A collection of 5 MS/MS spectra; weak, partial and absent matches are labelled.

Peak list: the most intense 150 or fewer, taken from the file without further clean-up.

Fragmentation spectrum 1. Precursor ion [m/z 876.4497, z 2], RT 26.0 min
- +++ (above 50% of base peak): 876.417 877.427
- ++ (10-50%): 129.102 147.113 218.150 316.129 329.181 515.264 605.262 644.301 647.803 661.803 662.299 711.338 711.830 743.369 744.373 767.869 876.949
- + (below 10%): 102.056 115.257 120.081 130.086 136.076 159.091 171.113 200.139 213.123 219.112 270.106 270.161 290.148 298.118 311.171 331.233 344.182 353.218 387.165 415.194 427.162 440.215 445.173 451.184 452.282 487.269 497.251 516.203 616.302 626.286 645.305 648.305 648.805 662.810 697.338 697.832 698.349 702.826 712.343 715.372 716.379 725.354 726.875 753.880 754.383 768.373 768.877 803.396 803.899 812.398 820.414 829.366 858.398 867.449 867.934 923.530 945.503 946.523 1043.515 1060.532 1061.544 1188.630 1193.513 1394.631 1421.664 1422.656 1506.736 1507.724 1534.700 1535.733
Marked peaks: 147.113: y1; 218.150: y2; 331.233: y3; 923.530: y8; 1060.532: y9; 1188.630: y10; 726.875: y12^2+; 171.113: b2; 829.366: b7; 415.194: b7^2+; 605.262: b10^2+; 661.803: b11^2+; 1421.664: b12; 711.338: b12^2+; 767.869: b13^2+; 803.396: b14^2+; 129.102: y1-18; 130.086: y1-17; 200.139: y2-18; 1043.515: y9-17; 702.826: b12-17^2+; 867.449: precursor-18^2+; 867.934: precursor-17^2+; 451.184: int(GETY); 102.056: E immonium; 136.076: Y immonium; 662.299: b11^2+ isotope; 768.373: b13^2+ isotope; 768.877: b13^2+ 2nd isotope; 803.899: b14^2+ isotope; 1061.544: y9 isotope; 1422.656: b12 isotope
Assignment: LGETYKDHENIVIAK + a sodium ion in place of a proton (+21.982 Da) (site open) (90%)

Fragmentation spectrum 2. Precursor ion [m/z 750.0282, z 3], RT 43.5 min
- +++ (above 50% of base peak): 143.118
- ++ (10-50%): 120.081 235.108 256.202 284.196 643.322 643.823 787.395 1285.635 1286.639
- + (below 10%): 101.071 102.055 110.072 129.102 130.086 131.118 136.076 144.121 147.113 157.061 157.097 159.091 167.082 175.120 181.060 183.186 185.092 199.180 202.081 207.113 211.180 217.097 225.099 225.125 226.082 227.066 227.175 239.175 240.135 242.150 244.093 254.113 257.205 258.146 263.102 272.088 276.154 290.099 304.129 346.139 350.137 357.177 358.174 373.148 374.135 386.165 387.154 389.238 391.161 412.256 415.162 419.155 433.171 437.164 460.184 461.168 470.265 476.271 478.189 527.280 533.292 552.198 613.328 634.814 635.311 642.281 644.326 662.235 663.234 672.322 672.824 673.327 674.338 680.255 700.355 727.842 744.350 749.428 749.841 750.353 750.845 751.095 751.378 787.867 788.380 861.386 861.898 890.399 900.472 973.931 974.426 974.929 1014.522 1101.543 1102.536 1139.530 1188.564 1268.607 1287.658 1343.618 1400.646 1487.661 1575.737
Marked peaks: 147.113: y1; 276.154: y2; 389.238: y3; 476.271: y4; 613.328: y5; 700.355: y6; 787.395: y7; 900.472: y8; 1014.522: y9; 1101.543: y10; 1188.564: y11; 1285.635: y12; 643.322: y12^2+; 1400.646: y13; 744.350: y14^2+; 787.867: y15^2+; 284.196: b2; 412.256: b3; 527.280: b4; 129.102: y1-18; 130.086: y1-17; 258.146: y2-18; 1268.607: y12-17; 634.814: y12-17^2+; 973.931: y18-18^2+; 974.426: y18-17^2+; 143.118: a1; 256.202: a2; 157.097: int(PS-28); 167.082: int(PS-18); 185.092: int(PS); 202.081: int(SN); 207.113: int(FS-28); 217.097: int(FS-18); 225.099: int(SH); 235.108: int(FS); 242.150: int(LQ); 244.093: int(QD); 263.102: int(DF); 272.088: int(SSD-18); 290.099: int(SSD); 357.177: int(LQD); 386.165: int(PSSN); 391.161: int(QDF); 437.164: int(DFSS); 478.189: int(QDFS); 101.071: Q immonium; 102.055: E immonium; 110.072: H immonium; 120.081: F immonium; 144.121: a1 isotope; 257.205: a2 isotope; 635.311: y12-17^2+ isotope; 643.823: y12^2+ isotope; 644.326: y12^2+ 2nd isotope; 974.929: y18-17^2+ isotope; 1286.639: y12 isotope
Assignment: (cam)-ILQDFSSDPSSNLSSHSLEK (70%); anything else (30%)

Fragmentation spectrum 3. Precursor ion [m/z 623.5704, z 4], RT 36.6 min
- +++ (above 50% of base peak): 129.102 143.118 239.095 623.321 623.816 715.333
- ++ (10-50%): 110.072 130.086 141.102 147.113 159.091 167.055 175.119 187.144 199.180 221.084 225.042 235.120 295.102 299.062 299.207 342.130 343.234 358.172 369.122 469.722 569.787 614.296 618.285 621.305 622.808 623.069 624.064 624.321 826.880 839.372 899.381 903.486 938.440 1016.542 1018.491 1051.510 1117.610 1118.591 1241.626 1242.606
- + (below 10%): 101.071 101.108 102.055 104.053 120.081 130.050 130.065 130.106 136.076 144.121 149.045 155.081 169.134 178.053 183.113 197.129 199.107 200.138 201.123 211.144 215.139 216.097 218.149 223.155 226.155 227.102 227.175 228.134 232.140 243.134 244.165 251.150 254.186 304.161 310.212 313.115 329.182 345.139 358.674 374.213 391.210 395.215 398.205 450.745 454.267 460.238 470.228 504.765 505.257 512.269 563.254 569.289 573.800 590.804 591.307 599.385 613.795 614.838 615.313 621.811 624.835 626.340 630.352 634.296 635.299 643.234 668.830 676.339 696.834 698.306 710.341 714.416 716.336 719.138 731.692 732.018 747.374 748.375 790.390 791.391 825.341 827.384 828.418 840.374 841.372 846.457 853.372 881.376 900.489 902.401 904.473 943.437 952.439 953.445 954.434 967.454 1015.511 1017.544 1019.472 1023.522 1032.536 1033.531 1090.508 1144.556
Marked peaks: 147.113: y1; 343.234: y3; 599.385: y5; 714.416: y6; 900.489: y7; 450.745: y7^2+; 1015.511: y8; 1144.556: y9; 1241.626: y10; 621.305: y10^2+; 731.692: y18^3+; 299.207: b2; 504.765: b8^2+; 569.289: b9^2+; 129.102: y1-18; 130.086: y1-17; 454.267: y4-17; 141.102: b2-18^2+; 938.440: b15-17^2+; 101.071: Q immonium; 101.108: K immonium; 102.055: E immonium; 104.053: M immonium; 110.072: H immonium; 159.091: W immonium; 621.811: y10^2+ isotope
Assignment: IK(cam)PHLM(ox)SQELPEDWDKQPVK (40%); IKPH(cam)LM(ox)SQELPEDWDKQPVK (15%); (cam)-IKPHLM(ox)SQELPEDWDKQPVK (10%); IKPHLM(ox)SQE(cam)LPEDWDKQPVK (5%); anything else (30%)
Localization is not certain.

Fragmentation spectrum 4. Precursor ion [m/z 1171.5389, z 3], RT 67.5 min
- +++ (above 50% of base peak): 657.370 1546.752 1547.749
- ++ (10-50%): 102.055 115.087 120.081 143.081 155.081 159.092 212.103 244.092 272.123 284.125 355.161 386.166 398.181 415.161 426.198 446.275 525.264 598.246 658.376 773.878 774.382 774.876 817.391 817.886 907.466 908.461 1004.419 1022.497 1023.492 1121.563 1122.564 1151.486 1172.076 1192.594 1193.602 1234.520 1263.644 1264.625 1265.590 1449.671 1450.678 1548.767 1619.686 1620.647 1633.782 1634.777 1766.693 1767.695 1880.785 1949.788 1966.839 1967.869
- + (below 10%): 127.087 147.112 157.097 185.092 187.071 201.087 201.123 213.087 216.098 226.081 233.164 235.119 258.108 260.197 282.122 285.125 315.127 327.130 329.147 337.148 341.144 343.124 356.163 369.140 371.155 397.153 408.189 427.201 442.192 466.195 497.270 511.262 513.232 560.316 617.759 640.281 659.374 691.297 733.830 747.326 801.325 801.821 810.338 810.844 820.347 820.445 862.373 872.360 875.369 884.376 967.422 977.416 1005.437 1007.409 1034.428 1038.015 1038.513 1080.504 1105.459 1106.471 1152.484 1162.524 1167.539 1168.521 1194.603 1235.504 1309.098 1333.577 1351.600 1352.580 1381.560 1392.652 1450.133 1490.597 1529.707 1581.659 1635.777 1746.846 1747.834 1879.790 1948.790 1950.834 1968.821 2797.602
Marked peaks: 147.112: y1; 260.197: y2; 446.275: y3; 560.316: y4; 657.370: y5; 820.445: y6; 907.466: y7; 1022.497: y8; 1121.563: y9; 1192.594: y10; 1263.644: y11; 1546.752: y14; 773.878: y14^2+; 1633.782: y15; 817.391: y15^2+; 1746.846: y16; 143.081: b2; 272.123: b3; 386.166: b4; 598.246: b6; 1034.428: b9; 1105.459: b10; 1619.686: b16; 810.338: b16^2+; 1966.839: b19; 1529.707: y14-17; 1167.539: y22-17^2+; 1449.671: y27-17^2+; 369.140: b4-17; 466.195: b5-17; 801.325: b16-18^2+; 875.369: b17-17^2+; 115.087: a2; 127.087: int(PG-28); 155.081: int(PG); 157.097: int(SP-28); 185.092: int(SP); 187.071: int(EG); 201.087: int(AE); 201.123: int(LS); 212.103: int(NP); 213.087: int(PD); 216.098: int(EN-28); 226.081: int(EN-18); 235.119: int(PH); 244.092: int(EN); 258.108: int(GAE); 284.125: int(PGE); 315.127: int(AEN); 327.130: int(NPD); 329.147: int(AGAE); 341.144: int(ENP); 355.161: int(PGEA); 371.155: int(SPGE); 398.181: int(PNW); 415.161: int(PDW(ox)); 426.198: int(PGEAA); 511.262: int(PNWL); 525.264: int(PGEAAV); 102.055: E immonium; 120.081: F immonium; 159.092: W immonium; 285.125: int(PGE) isotope; 356.163: int(PGEA) isotope; 427.201: int(PGEAA) isotope; 658.376: y5 isotope; 659.374: y5 2nd isotope; 774.382: y14^2+ isotope; 801.821: b16-18^2+ isotope; 810.844: b16^2+ isotope; 817.886: y15^2+ isotope; 1023.492: y8 isotope; 1106.471: b10 isotope; 1122.564: y9 isotope; 1193.602: y10 isotope; 1194.603: y10 2nd isotope; 1547.749: y14 isotope; 1634.777: y15 isotope; 1635.777: y15 2nd isotope
Assignment: AAENPDW(ox)PHAGAEGAEFLSPGEAAVDSYPNWLK (60%); AAENPDWP(ox)HAGAEGAEFLSPGEAAVDSYPNWLK (10%); anything else (30%)
Localization is not certain.

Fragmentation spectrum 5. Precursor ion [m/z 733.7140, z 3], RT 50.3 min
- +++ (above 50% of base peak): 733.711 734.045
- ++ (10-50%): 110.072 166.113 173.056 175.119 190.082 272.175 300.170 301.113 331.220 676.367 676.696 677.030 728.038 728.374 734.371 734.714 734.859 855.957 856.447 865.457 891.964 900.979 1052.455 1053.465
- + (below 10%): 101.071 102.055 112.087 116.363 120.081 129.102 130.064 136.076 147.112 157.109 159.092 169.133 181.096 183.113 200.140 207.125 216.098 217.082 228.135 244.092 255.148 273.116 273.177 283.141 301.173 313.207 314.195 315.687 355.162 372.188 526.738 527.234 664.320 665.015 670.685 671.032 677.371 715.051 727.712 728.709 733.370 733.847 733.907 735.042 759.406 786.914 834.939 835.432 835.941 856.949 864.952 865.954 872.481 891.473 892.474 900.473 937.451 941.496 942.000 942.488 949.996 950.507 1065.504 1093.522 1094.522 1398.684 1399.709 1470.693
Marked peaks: no ion series assigned
Assignment: unidentified

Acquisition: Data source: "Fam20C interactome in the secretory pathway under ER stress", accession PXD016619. Species of origin: Homo sapiens. Sample details: strain: HepG2; material: cells; genotype: FLAG-tagged Fam20C overexpression; extract: anti-FLAG immunoprecipitation, in-gel digest. The proteins had been digested by trypsin. For these measurements the instrument was Q Exactive and fragmentation was done by HCD.